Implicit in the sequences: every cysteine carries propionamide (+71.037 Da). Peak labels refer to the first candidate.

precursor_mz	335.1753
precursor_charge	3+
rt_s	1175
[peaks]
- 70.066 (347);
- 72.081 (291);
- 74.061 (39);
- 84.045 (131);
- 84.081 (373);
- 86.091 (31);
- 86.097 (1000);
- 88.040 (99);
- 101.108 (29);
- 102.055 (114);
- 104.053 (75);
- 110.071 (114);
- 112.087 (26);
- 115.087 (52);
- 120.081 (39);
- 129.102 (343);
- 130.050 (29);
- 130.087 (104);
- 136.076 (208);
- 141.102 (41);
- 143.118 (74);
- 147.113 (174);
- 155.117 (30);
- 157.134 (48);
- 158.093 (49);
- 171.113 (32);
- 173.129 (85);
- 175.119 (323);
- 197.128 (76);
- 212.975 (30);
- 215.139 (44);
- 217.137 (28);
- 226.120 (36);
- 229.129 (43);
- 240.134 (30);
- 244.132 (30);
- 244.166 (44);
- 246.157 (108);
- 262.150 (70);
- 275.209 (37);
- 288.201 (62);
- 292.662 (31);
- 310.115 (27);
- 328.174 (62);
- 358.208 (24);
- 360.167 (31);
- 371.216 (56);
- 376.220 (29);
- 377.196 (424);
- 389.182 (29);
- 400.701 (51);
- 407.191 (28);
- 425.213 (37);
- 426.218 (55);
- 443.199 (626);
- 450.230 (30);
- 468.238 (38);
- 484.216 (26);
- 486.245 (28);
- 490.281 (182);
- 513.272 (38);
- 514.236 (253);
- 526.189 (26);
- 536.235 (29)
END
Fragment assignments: 175.119 is y1 +R, 246.157 is y2 +A, 377.196 is y3 +M, 490.281 is y4 +I, 226.120 is y6^3 +DA, 328.174 is b3 +RGN, 443.199 is b4 +D, 514.236 is b5 +A, 158.093 is y1-17, 229.129 is y2-17, 360.167 is y3-17, 486.245 is a5, 86.097 is Imm-L/I, 88.040 is Imm-D, 104.053 is Imm-M, 112.087 is Imm-R-17
Proposed peptides: {"RGNDAIMAR": 0.99}
Elemental formula: C39H70N16O13S; Calculated monoisotopic mass: 1002.5029 Da; Mass error: +1.2 ppm; Explained intensity: 47%; Bond coverage: 6 of 8; Source protein: Cytoplasmic aconitate hydratase (ACO1, Q0VCU1); Position in protein: 713-721; Species: Bos taurus; Observed mass: 1002.504 Da

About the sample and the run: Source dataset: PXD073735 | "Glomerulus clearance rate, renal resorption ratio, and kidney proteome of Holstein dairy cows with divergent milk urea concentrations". The biological material was derived from Bos taurus. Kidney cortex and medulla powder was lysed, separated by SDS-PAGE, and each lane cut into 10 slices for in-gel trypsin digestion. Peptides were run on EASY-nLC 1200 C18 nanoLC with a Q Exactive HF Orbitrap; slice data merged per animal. Cleavage enzyme: trypsin. Source instrument: Q Exactive HF.